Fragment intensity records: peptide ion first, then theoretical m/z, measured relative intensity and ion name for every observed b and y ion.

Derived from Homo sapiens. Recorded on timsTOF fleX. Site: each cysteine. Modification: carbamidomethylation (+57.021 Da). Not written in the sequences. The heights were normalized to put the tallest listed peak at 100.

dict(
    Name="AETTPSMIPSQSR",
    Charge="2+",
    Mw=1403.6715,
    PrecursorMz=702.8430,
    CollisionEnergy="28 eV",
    peaks=[(302.1347, 62, "b3"), (403.1823, 70, "b4"), (574.2944, 100, "y5"), (687.3784, 36, "y6"), (718.3076, 41, "b7"), (818.4189, 51, "y7"), (831.3917, 81, "b8"), (1002.5037, 85, "y9"), (1103.5514, 23, "y10"), (1204.5990, 58, "y11"), (1333.6416, 10, "y12")]
)

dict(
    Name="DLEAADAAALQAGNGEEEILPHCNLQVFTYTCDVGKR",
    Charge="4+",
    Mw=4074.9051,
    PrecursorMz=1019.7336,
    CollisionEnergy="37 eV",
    peaks=[(229.1183, 99, "b2"), (429.1980, 62, "b4"), (500.2351, 85, "b5"), (615.2620, 60, "b6"), (686.2991, 84, "b7"), (757.3363, 72, "b8"), (930.9402, 100, "y15^2"), (941.4575, 24, "b10"), (1069.5160, 79, "b11"), (1140.5531, 33, "b12")]
)

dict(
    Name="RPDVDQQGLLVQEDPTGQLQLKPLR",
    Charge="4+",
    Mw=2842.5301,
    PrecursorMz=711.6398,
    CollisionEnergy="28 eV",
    peaks=[(356.1747, 50, "b6^2"), (369.1881, 25, "b3"), (385.2558, 42, "y3"), (448.7147, 43, "b8^2"), (468.2565, 35, "b4"), (505.2567, 39, "b9^2"), (513.3508, 34, "y4"), (526.8324, 25, "y9^2"), (561.7988, 50, "b10^2"), (577.3562, 31, "y10^2"), (583.2834, 20, "b5"), (611.3329, 70, "b11^2"), (625.8826, 62, "y11^2"), (675.3622, 40, "b12^2"), (683.3961, 100, "y12^2"), (711.3420, 40, "b6"), (739.8835, 19, "b13^2"), (747.9174, 62, "y13^2"), (754.4934, 22, "y6"), (797.3970, 20, "b14^2"), (811.9467, 62, "y14^2"), (839.4006, 19, "b7"), (861.4809, 42, "y15^2"), (867.5775, 12, "y7"), (896.4221, 30, "b8"), (896.4472, 19, "b16^2"), (918.0229, 26, "y16^2"), (974.5649, 45, "y17^2"), (1003.0757, 34, "y18^2"), (1009.5062, 51, "b9"), (1052.6575, 17, "y9"), (1122.5902, 23, "b10"), (1221.6586, 33, "b11"), (1250.7579, 9, "y11"), (1365.7849, 23, "y12")]
)

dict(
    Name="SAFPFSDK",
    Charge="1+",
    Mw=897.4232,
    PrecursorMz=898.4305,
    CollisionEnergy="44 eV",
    peaks=[(403.1976, 56, "b4"), (496.2402, 55, "y4"), (593.2930, 100, "y5"), (740.3614, 64, "y6"), (752.3250, 50, "b7")]
)